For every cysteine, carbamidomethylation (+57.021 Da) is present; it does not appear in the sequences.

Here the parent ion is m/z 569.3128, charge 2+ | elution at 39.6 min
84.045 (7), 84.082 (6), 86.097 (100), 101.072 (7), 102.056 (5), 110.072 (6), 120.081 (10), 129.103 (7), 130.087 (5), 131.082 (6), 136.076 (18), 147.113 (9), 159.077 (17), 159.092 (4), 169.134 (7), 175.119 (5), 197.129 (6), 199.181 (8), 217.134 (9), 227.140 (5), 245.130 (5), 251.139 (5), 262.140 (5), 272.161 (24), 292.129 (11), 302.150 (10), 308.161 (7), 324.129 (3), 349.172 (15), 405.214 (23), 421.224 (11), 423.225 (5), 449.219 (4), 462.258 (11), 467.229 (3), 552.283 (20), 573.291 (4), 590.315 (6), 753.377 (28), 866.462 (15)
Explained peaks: y1 +K 147.11, y2 +D 262.14, y3 +S 349.17, y4 +I 462.26, y5 +Q 590.32, y6 +Y 753.38, y7 +I 866.46, b2 +TG 159.08, b3 +L 272.16, y1-H2O 129.10, y1-NH3 130.09, y5-NH3 573.29, a2 131.08, int(YQ) 292.13, int(IYQ) 405.21, immonium Q-NH3 84.05, immonium K-NH3 84.08, immonium L/I 86.10, immonium Q 101.07, immonium Y 136.08
Best candidate: TGLIYQISDK - 99%
Explained intensity: 70%; Bonds covered: 8 of 9; Neutral mass: 1136.611 Da

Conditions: Digestion of the proteins employed trypsin. Fragmented using HCD.